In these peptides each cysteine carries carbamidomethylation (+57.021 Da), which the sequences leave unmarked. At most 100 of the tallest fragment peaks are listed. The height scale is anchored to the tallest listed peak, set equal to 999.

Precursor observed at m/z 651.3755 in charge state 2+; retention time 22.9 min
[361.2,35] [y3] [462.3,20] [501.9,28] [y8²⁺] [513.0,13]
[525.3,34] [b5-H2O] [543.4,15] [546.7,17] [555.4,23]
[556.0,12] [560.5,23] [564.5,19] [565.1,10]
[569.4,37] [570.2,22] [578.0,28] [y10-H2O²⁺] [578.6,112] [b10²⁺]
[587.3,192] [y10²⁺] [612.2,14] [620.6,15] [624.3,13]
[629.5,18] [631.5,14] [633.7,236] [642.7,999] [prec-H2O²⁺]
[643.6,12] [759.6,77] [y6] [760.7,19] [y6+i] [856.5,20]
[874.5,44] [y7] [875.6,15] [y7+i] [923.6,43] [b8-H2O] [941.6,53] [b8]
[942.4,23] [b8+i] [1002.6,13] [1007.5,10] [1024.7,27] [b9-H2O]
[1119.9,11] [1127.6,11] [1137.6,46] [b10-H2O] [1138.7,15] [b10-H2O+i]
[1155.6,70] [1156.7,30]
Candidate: EGIKDRLETLK, probability 99%
Elemental formula: C56H100N16O19 | Calculated mass: 1300.7351 Da | Error: +1.1 ppm | Protein: Pyruvate:ferredoxin oxidoreductase (nifJ_3, A0A136WEC6) | Protein positions: 890-900 | Species: Anaerotignum neopropionicum

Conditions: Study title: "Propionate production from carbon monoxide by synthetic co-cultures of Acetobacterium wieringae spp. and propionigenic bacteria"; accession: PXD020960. Species listed for the study: Acetobacterium wieringae and Anaerotignum neopropionicum DSM 3847. Sample conditions: strain: Acetobacterium wieringae strain JM + Anaerotignum neopropionicum DSM 3847; material: cell pellet; treatment: carbon monoxide with 20 mM acetate; medium: basal medium with 1 mM formate, 0.1 g/L yeast extract, 20 mM acetate, CO/N2/CO2 (50:30:20) headspace; time: day 15; extract: SDS lysate, in-gel trypsin digest; fraction: gel slice 1. Enzyme: trypsin. The instrument was LTQ Orbitrap, and the fragmentation method was CID. Low-resolution MS/MS; allow 0.5 m/z on fragment masses.